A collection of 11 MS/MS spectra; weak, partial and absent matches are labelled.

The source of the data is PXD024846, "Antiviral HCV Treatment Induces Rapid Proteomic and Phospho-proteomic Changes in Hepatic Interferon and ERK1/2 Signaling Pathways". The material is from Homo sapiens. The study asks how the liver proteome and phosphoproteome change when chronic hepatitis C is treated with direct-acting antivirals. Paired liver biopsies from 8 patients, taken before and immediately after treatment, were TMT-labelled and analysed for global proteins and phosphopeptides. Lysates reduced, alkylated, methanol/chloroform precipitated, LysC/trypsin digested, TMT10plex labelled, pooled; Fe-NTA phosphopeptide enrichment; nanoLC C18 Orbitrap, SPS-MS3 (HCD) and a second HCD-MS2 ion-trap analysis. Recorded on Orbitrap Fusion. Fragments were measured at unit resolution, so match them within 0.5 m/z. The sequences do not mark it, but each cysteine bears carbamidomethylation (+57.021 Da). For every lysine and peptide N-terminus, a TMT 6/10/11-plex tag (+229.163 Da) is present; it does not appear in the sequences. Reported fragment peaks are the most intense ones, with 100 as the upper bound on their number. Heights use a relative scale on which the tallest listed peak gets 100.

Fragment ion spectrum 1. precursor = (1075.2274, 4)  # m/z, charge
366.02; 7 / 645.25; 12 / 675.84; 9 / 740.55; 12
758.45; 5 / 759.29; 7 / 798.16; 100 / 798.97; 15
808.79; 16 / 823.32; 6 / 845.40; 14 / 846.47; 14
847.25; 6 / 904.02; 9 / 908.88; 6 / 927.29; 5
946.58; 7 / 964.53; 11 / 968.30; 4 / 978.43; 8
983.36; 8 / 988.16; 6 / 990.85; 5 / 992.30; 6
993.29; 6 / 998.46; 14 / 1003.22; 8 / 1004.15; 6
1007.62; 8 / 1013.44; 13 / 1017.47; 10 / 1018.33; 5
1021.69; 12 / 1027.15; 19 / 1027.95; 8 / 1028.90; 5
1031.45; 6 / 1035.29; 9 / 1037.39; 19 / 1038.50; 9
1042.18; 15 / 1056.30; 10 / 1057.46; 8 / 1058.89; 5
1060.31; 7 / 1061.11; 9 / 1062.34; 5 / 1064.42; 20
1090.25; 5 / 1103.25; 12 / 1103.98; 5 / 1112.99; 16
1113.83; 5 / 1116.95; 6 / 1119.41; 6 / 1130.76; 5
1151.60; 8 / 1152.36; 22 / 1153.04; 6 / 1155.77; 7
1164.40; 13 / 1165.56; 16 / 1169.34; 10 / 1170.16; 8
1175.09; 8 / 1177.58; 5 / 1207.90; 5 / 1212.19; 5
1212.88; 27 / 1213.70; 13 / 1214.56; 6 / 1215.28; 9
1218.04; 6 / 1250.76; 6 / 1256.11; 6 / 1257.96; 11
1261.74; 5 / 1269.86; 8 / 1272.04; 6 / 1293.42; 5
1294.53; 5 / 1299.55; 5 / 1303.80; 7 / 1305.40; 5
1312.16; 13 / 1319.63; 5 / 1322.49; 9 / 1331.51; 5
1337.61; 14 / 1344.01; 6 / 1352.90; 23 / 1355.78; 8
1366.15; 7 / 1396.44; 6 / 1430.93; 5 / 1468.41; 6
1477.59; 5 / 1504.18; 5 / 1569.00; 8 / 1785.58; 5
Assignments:
645.25,y5
675.84,b9^2+
740.55,b10^2+ or y6-H2O
758.45,y6
798.16,b11^2+
808.79,b18^3+
845.40,y7
846.47,b12^2+
904.02,b13^2+
1013.44,b24-H3PO4^3+
1212.88,b18^2+
1269.86,b19^2+
1337.61,b32^3+
1352.90,y23^2+
Suggested sequence: RPWRPEEAVEDPDEEDEDNTS(+79.97)EAENGFSLEEVLR
Match confidence: uncertain
Runners-up: RPWRPEEAVEDPDEEDEDNTSEAENGFS(+79.97)LEEVLR (outside chance); RPWRPEEAVEDPDEEDEDNT(+79.97)SEAENGFSLEEVLR (outside chance)
Too few site-determining ions to place the modification firmly.
Observed mass: 4296.880 Da

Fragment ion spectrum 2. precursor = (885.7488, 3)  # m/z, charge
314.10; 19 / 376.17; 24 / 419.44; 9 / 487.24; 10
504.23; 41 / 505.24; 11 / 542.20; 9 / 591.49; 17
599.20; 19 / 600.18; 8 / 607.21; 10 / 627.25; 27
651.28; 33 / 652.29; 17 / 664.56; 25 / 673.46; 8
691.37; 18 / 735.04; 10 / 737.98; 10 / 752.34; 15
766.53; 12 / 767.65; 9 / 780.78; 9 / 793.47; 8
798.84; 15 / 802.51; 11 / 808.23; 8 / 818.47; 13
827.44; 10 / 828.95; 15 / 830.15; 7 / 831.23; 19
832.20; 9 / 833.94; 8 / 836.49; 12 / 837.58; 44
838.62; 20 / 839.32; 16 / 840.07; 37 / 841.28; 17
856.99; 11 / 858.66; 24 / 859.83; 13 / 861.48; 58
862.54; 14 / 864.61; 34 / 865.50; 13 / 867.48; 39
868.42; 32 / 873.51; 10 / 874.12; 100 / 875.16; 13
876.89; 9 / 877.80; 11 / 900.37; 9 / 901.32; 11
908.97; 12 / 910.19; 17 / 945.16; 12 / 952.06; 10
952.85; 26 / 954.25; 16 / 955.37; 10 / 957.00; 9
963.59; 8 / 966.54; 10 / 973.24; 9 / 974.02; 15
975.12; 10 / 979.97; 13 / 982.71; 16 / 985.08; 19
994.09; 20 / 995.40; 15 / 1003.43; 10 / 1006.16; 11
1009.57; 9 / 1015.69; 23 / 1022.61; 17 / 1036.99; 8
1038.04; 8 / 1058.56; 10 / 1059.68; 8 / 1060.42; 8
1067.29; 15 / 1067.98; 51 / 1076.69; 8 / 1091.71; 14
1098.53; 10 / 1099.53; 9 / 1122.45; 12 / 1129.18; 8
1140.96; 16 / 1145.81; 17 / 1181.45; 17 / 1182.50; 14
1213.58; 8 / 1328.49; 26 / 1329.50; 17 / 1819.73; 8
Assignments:
376.17,y1
487.24,y2-NH3
504.23,y2
505.24,y2 M+1
599.20,b4-H3PO4
600.18,b4-H3PO4 M+1
607.21,y9^2+
651.28,y3
652.29,y3 M+1
664.56,y10^2+ or b10^2+
737.98,y11^2+
752.34,y4
798.84,b13-H2O^2+
802.51,b14-H3PO4^2+
808.23,b13^2+
839.32,y5 or a6
867.48,b6
908.97,b15^2+
952.85,b16^2+
979.97,y16^2+
995.40,b7
1076.69,b18^2+
1091.71,b19-H3PO4^2+
1098.53,y8
1181.45,b9
1182.50,b9 M+1
1213.58,y9
1328.49,b10
1329.50,b10 M+1
Suggested sequence: SNS(+79.97)VGIQDAFNDGSDSTFQK
Match confidence: favoured
Runners-up: S(+79.97)NSVGIQDAFNDGSDSTFQK (outside chance)
Too few site-determining ions to place the modification firmly.
Observed mass: 2654.225 Da

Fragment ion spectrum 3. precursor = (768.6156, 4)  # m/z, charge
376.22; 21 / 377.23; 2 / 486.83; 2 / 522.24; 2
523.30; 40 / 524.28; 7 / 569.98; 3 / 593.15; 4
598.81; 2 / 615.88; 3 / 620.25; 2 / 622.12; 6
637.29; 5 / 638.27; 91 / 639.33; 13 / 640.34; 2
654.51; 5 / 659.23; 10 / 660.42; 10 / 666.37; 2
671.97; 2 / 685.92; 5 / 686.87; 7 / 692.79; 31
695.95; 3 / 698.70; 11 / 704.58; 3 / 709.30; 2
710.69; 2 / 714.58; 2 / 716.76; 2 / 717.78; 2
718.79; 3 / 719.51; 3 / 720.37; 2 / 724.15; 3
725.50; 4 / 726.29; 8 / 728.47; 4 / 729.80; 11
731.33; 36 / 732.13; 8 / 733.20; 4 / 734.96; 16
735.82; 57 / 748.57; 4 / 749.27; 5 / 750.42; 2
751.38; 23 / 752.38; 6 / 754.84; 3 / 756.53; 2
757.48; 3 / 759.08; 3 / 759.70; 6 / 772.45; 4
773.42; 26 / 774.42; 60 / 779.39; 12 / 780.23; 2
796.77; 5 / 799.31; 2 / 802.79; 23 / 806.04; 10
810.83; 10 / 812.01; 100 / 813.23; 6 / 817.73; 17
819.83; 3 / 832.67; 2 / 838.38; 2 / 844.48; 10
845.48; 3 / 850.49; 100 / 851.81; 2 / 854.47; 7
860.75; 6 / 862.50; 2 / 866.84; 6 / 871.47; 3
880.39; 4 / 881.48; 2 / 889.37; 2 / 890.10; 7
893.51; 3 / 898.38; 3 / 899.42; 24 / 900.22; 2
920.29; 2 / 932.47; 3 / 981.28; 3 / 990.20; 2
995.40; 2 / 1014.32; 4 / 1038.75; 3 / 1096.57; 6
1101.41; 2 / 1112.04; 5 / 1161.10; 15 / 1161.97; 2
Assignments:
376.22,y1
377.23,y1 M+1
523.30,y2
524.28,y2 M+1
620.25,y3-H2O
638.27,y3
639.33,y3 M+1
659.23,b4
660.42,b16-H3PO4^3+
698.70,b17-H3PO4^3+
731.33,b17^3+
751.38,y4
752.38,y4 M+1
772.45,b5
774.42,b18^3+
779.39,b19-H3PO4^3+
802.79,y12-H3PO4^2+ or b12-NH3^2+
810.83,b12^2+
812.01,b19^3+
817.73,b20-H3PO4^3+
850.49,b20^3+
854.47,b6-NH3
871.47,b6
880.39,y5
881.48,y5 M+1
899.42,b21^3+
932.47,b15-H3PO4^2+
995.40,y6
1112.04,b18-H3PO4^2+
1161.10,b18^2+
Suggested sequence: NTVDLVTTCHIHS(+79.97)SSDDEIDFK
Match confidence: outside chance
Runners-up: NTVDLVTTCHIHSS(+79.97)SDDEIDFK (outside chance); NTVDLVTTCHIHSSS(+79.97)DDEIDFK (outside chance); NTVDLVTT(+79.97)CHIHSSSDDEIDFK (outside chance)
Too few site-determining ions to place the modification firmly.
Observed mass: 3070.433 Da

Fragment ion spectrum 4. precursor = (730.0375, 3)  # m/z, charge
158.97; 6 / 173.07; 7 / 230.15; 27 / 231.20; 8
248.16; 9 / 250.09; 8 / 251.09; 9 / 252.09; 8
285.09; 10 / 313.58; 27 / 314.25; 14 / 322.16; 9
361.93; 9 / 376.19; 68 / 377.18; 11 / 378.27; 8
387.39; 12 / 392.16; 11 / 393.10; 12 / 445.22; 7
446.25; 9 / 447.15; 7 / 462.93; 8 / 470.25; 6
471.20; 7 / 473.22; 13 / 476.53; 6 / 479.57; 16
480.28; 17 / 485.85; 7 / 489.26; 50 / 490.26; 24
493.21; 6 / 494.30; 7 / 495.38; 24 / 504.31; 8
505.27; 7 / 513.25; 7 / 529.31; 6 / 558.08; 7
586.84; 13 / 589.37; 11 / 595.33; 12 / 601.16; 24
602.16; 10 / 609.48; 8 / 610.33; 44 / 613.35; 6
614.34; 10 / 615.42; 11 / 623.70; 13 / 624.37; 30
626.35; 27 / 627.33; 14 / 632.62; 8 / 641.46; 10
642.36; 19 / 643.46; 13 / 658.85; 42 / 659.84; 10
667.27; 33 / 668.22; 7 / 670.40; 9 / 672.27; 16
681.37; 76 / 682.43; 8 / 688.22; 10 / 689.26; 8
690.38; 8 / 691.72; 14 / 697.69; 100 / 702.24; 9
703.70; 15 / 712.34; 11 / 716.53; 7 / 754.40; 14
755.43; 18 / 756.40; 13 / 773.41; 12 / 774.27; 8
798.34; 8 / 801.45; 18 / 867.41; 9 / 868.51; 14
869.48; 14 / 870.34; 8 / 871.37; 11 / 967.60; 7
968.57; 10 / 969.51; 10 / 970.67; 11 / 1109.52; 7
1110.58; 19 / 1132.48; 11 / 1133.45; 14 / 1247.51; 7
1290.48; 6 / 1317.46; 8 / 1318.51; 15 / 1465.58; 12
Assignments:
158.97,W immonium
376.19,y1
377.18,y1 M+1
387.39,y4^2+
445.22,a2
473.22,b2
480.28,y7^2+
489.26,y2
595.33,b9-H3PO4^2+
623.70,b10-H3PO4^2+
626.35,y3
627.33,y3 M+1
688.22,b4
697.69,p-H3PO4^3+
755.43,y4-H2O
773.41,y4
774.27,y4 M+1
801.45,b5 or b13-H3PO4^2+
1132.48,b8-H3PO4
Suggested sequence: GWQSLS(+79.97)FDGGAFHLK
Match confidence: probable
Runners-up: GWQS(+79.97)LSFDGGAFHLK (outside chance)
Too few site-determining ions to place the modification firmly.
Monoisotopic mass: 2187.0920 Da | Matched intensity: 29% | Observed mass: 2187.091 Da | Order not shown by the fragments: G1-W2, Q3-S4, L5-D8, G9-A11

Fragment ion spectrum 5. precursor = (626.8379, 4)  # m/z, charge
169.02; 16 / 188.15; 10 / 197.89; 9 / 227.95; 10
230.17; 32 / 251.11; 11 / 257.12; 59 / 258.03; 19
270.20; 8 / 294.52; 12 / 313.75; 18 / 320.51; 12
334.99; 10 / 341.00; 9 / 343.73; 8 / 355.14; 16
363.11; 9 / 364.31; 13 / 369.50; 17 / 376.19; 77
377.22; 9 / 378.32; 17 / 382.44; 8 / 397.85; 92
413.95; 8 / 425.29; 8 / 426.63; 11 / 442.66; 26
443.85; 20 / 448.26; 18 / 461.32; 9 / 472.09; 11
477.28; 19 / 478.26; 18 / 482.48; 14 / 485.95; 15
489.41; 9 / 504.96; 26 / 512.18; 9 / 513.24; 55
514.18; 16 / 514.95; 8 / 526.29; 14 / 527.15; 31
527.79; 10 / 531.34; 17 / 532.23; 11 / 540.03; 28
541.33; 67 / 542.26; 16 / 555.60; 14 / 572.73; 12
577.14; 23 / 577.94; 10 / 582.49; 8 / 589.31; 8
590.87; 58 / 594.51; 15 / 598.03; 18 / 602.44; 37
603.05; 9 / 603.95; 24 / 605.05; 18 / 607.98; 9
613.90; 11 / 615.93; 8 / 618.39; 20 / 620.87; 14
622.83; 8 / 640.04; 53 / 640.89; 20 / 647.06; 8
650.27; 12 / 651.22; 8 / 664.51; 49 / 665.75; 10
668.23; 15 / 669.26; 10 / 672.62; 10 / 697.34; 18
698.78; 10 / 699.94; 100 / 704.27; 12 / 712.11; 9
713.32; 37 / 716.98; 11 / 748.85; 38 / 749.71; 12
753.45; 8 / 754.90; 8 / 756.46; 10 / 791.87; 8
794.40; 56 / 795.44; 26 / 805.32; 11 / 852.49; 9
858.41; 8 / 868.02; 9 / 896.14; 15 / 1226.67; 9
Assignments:
257.12,y2^2+
376.19,y1
377.22,y1 M+1
378.32,b5^2+
397.85,y5^2+
442.66,b6^2+ or y10^3+
477.28,b7-H3PO4^2+
513.24,y2
514.18,y2 M+1
526.29,b7^2+
531.34,b3
541.33,b8-H3PO4^2+ or y12^3+
590.87,b9-H3PO4^2+
602.44,p-H3PO4^4+
613.90,y9^2+
640.04,b9^2+
650.27,b4-H2O
664.51,b10-H3PO4^2+
668.23,b4
697.34,y4
699.94,b11-H3PO4^2+
713.32,b10^2+
748.85,b11^2+
756.46,b12-H3PO4^2+
794.40,y5
795.44,y5 M+1
805.32,b12^2+
1226.67,y9
Suggested sequence: TLSHSES(+79.97)QVFALTPALHK
Match confidence: favoured
Runners-up: TLSHS(+79.97)ESQVFALTPALHK (outside chance)
Too few site-determining ions to place the modification firmly.
Observed mass: 2503.322 Da

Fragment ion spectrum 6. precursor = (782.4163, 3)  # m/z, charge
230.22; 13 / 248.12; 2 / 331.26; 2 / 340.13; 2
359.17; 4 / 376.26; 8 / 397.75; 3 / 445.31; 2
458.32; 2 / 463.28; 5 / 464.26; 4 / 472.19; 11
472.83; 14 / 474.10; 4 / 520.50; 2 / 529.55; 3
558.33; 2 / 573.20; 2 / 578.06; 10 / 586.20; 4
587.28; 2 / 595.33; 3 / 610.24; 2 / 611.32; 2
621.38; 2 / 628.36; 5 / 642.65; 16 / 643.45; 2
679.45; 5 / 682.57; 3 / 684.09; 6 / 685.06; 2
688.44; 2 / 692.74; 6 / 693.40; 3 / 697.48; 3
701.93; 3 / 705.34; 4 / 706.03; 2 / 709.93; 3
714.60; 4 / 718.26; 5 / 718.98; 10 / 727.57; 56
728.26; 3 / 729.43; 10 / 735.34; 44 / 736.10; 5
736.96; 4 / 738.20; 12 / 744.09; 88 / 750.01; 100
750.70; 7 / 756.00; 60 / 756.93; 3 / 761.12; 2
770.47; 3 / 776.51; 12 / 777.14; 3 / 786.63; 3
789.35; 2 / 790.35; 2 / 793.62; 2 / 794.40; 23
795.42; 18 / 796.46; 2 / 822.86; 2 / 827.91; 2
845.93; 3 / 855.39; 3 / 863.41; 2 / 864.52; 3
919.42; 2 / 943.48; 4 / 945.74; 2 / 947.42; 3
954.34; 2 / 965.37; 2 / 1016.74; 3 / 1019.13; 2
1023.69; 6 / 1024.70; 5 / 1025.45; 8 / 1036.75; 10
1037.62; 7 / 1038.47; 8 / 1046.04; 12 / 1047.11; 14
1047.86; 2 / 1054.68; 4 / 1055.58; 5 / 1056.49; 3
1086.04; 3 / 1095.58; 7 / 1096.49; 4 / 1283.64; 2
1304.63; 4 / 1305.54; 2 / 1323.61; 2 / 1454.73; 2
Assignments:
331.26,a1
376.26,y1
463.28,y2
472.19,b4^2+
558.33,a3
578.06,b6^2+
586.20,b3
587.28,b3 M+1
610.24,y3
642.65,b7^2+
679.45,y4-H2O
697.48,y4
701.93,y10^2+
727.57,b9-H3PO4^2+
750.01,p-H3PO4^3+
794.40,y5
863.41,y6-H3PO4
1283.64,b7
1304.63,y10-H3PO4
Suggested sequence: ENIKPNETS(+79.97)PSFSK
Match confidence: favoured
Runners-up: ENIKPNET(+79.97)SPSFSK (outside chance)
Too few site-determining ions to place the modification firmly.
Observed mass: 2344.227 Da

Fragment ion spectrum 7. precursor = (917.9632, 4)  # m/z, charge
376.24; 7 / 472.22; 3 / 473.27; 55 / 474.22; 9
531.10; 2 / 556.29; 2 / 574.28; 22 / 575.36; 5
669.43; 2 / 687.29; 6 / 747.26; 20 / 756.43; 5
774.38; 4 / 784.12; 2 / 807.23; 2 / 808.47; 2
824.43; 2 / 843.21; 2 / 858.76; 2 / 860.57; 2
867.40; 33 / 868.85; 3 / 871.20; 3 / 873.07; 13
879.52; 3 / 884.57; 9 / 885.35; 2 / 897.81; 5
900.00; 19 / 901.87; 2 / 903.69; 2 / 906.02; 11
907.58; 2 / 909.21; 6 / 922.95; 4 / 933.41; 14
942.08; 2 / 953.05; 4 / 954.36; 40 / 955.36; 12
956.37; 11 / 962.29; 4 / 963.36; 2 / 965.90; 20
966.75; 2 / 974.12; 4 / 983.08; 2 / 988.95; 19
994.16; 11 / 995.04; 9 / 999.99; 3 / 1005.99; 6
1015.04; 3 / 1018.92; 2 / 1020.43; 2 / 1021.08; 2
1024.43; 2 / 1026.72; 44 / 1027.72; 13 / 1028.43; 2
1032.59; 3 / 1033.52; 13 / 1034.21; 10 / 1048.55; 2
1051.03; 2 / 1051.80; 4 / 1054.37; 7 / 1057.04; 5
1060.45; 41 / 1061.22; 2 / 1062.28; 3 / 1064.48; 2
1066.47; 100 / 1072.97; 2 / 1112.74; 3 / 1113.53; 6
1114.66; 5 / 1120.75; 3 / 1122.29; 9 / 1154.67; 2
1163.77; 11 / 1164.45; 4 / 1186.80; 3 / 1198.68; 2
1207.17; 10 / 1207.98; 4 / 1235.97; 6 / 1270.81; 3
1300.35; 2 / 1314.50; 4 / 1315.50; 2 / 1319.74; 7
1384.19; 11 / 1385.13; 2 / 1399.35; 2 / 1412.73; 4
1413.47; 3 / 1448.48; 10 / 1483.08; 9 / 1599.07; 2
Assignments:
376.24,y1
473.27,y2
474.22,y2 M+1
531.10,b3
556.29,y3-H2O
574.28,y3
575.36,y3 M+1
687.29,y4
756.43,y5-H2O
774.38,y5
807.23,b5
884.57,y7-H2O
906.02,y24^3+
954.36,b6
955.36,b6 M+1
974.12,b15^2+
1033.52,b7-H2O or b16-H2O^2+
1163.77,b18^2+ or y21-H3PO4^2+
1186.80,b20-H3PO4^2+
1207.17,b19^2+
1270.81,b22-H3PO4^2+
1314.50,b10-H3PO4
1315.50,b10-H3PO4 M+1
1319.74,b22^2+
1384.19,b23^2+
1399.35,b25-H3PO4^2+
1448.48,b25^2+
1483.08,b26-NH3^2+ or b26-H2O^2+
Suggested sequence: SVDFEM(+15.99)PPPS(+79.97)PPLNLHELSGPAEGASLTPK
Match confidence: favoured
Runners-up: SVDFEM(+15.99)PPPSPPLNLHELS(+79.97)GPAEGASLTPK (outside chance)
Too few site-determining ions to place the modification firmly.
Observed mass: 3667.824 Da

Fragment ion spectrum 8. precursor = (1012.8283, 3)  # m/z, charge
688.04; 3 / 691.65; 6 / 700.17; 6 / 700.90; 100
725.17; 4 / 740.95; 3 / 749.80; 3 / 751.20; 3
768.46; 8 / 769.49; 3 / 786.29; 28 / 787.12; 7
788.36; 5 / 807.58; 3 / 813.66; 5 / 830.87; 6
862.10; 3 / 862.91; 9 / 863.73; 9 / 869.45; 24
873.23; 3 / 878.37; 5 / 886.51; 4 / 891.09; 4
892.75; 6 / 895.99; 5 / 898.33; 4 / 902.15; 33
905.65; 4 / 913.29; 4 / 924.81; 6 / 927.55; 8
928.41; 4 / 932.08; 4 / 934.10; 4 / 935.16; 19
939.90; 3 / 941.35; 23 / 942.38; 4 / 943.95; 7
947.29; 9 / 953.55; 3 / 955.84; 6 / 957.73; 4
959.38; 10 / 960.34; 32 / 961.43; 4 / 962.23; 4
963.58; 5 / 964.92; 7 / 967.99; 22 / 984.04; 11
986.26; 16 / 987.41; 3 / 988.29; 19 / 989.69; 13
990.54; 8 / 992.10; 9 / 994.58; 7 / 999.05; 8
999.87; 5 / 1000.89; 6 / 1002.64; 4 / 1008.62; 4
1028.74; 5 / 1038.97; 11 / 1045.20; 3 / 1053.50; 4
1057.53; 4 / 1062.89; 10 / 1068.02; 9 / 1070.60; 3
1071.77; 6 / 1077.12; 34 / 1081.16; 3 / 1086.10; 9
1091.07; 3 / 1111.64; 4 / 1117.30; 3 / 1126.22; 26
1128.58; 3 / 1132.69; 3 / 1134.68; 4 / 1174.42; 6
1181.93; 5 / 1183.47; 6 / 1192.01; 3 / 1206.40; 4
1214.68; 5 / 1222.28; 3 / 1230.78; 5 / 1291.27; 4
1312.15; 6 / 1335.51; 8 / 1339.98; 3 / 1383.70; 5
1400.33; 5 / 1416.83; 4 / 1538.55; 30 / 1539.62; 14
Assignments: none
Suggested sequence: none found
Observed mass: 3035.463 Da

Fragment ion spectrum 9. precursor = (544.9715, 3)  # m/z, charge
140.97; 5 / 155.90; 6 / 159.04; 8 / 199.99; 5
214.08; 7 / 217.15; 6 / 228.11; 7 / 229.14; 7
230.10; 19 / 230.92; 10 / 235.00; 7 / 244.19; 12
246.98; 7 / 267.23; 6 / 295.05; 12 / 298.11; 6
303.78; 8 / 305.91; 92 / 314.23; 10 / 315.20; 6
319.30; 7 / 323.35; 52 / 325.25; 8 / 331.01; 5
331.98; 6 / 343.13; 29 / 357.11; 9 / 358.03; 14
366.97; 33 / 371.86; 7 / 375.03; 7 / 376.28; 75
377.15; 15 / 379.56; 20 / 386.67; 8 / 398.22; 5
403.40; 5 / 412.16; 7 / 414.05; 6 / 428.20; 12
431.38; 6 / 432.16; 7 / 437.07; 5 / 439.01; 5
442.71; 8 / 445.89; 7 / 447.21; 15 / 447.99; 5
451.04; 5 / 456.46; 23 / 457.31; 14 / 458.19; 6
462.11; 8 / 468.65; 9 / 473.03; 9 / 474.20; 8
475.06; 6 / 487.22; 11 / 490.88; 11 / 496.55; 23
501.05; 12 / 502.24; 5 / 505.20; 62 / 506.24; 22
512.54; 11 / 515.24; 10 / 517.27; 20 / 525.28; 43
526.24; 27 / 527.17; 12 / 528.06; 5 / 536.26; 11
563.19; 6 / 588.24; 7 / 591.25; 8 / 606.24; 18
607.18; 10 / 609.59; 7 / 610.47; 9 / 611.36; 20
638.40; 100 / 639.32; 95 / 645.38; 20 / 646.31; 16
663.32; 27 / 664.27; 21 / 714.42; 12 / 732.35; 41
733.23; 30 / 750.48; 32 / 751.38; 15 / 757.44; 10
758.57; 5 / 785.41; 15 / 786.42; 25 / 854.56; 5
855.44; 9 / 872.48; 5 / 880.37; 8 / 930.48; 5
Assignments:
303.78,y3^2+
343.13,b1
376.28,y1
377.15,y1 M+1
428.20,a2
456.46,b2
487.22,y2-H2O
505.20,y2
506.24,y2 M+1
512.54,p-H3PO4^3+
525.28,b3-H3PO4
606.24,y3
638.40,b4-H3PO4
663.32,y4
750.48,y5
751.38,y5 M+1
785.41,b5-H3PO4
872.48,b6-H3PO4
Suggested sequence: IIS(+79.97)IFSGTEK
Match confidence: secure
Runners-up: none in contention
Monoisotopic mass: 1631.8941 Da | Matched intensity: 33% | Observed mass: 1631.893 Da | Order not shown by the fragments: S3-F5

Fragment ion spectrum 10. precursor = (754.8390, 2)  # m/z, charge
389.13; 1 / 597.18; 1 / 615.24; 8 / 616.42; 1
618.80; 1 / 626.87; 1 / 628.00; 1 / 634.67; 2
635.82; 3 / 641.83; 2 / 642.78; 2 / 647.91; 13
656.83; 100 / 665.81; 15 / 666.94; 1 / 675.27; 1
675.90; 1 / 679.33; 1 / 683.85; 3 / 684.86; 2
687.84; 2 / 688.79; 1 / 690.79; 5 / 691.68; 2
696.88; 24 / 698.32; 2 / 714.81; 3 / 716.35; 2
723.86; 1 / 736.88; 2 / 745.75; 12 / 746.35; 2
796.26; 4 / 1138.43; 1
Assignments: none
Suggested sequence: none found
Observed mass: 1507.663 Da

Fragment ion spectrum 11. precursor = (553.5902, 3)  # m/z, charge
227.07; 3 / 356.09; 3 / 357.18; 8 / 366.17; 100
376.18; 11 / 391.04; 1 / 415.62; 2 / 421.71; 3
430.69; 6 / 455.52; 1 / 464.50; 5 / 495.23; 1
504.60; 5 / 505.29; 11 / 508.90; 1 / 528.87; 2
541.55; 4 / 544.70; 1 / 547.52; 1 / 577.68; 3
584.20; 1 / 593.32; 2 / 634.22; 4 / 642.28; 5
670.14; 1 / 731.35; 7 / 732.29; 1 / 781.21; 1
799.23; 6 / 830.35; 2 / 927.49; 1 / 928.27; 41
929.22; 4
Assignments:
366.17,y4^2+
376.18,y1
421.71,y5-H2O^2+
430.69,y5^2+
505.29,y2
577.68,b8^2+
634.22,y3
731.35,y4
732.29,y4 M+1
799.23,b5
830.35,b6-H3PO4
928.27,b6
929.22,b6 M+1
Suggested sequence: AS(+79.97)DSEEPEEK
Match confidence: favoured
Runners-up: ASDS(+79.97)EEPEEK (outside chance)
Too few site-determining ions to place the modification firmly.
Observed mass: 1657.749 Da